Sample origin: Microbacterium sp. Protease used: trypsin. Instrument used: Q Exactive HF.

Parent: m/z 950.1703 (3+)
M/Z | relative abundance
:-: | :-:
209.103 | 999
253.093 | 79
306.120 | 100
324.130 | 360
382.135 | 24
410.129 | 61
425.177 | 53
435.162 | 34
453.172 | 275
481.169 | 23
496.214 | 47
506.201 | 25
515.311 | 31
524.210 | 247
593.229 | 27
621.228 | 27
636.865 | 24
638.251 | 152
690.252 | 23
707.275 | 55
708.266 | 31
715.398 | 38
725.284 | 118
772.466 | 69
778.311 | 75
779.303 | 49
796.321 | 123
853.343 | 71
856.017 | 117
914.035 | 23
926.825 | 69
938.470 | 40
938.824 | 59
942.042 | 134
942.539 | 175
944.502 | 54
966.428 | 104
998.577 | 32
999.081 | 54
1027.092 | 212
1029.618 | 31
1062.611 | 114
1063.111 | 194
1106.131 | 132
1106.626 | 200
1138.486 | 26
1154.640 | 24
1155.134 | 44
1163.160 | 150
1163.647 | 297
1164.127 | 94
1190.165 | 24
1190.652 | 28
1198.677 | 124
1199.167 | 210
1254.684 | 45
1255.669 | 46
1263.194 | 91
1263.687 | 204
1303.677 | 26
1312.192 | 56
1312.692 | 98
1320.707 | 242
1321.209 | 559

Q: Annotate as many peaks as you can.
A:
772.466: y7+
1029.618: y9+ +TR
515.311: y9++
856.017: y15++
942.042: y17++ +GD
998.577: y18++ +I
1027.092: y19++ +G
1062.611: y20++ +A
1106.131: y21++ +S
1163.160: y22++ +N
1198.677: y23++ +A
1263.194: y24++ +E
1320.707: y25++ +D
209.103: b2+ +AH
324.130: b3+ +D
453.172: b4+ +E
524.210: b5+ +A
638.251: b6+ +N
725.284: b7+ +S
796.321: b8+ +A
853.343: b9+ +G
966.428: b10+ +I
1138.486: b12+ +GD
1254.684: y11-H2O+
1255.669: y11-NH3+
1154.640: y22-NH3++
1190.165: y23-NH3++
1312.192: y25-NH3++
306.120: b3-H2O+
435.162: b4-H2O+
506.201: b5-H2O+
621.228: b6-NH3+
707.275: b7-H2O+
708.266: b7-NH3+
778.311: b8-H2O+
779.303: b8-NH3+
425.177: a4+
496.214: a5+
944.502: precursor-NH3+++
253.093: internal HD
382.135: internal HDE
942.539: y17++ M+1
999.081: y18++ M+1
1063.111: y20++ M+1
1106.626: y21++ M+1
1155.134: y22-NH3++ M+1
1263.687: y24++ M+1
1312.692: y25-NH3++ M+1
1321.209: y25++ M+1

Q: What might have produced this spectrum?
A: AHDEANSAGIGDLVLINETRPLSATKR
ID confidence: near certain